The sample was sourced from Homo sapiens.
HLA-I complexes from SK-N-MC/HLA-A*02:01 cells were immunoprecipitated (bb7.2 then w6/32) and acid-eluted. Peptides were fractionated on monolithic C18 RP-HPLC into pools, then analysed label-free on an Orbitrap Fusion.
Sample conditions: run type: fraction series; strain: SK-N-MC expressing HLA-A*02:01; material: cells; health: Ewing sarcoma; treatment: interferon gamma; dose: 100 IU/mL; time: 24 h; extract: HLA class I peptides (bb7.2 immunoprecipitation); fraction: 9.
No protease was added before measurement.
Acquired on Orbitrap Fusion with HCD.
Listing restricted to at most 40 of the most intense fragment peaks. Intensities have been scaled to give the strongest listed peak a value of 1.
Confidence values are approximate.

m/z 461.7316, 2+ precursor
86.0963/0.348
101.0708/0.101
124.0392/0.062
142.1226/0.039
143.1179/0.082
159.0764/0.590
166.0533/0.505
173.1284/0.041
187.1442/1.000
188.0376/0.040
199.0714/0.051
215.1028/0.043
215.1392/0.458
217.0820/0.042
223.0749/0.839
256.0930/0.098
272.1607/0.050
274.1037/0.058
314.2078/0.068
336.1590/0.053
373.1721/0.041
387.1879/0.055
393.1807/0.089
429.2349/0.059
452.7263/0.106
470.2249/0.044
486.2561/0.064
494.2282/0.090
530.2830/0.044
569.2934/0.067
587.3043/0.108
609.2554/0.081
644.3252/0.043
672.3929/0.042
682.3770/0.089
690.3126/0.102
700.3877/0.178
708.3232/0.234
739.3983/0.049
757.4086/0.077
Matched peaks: [(166.05, "y1 +M(ox)"), (223.07, "y2 +G"), (336.16, "y3 +I"), (393.18, "y4 +G"), (494.23, "y5 +T"), (609.26, "y6 +D"), (708.32, "y7 +V"), (215.14, "b2 +TI"), (314.21, "b3 +V"), (429.23, "b4 +D"), (530.28, "b5 +T"), (587.30, "b6 +G"), (700.39, "b7 +I"), (757.41, "b8 +G"), (159.08, "y2-CH4SO"), (272.16, "y3-CH4SO"), (644.33, "y7-CH4SO"), (690.31, "y7-H2O"), (569.29, "b6-H2O"), (682.38, "b7-H2O"), (739.40, "b8-H2O"), (187.14, "a2"), (672.39, "a7"), (452.73, "parent-H2O^2+"), (199.07, "DT-H2O internal"), (215.10, "VD internal"), (217.08, "DT internal"), (256.09, "DTG-H2O internal"), (274.10, "DTG internal"), (373.17, "VDTG internal"), (387.19, "DTGI internal"), (86.10, "immonium L/I")]
Proposed peptide: TIVDTGIGM(ox) - 0.50; TLVDTGIGM(ox) - 0.50
The sequence fits with Ile and with Leu.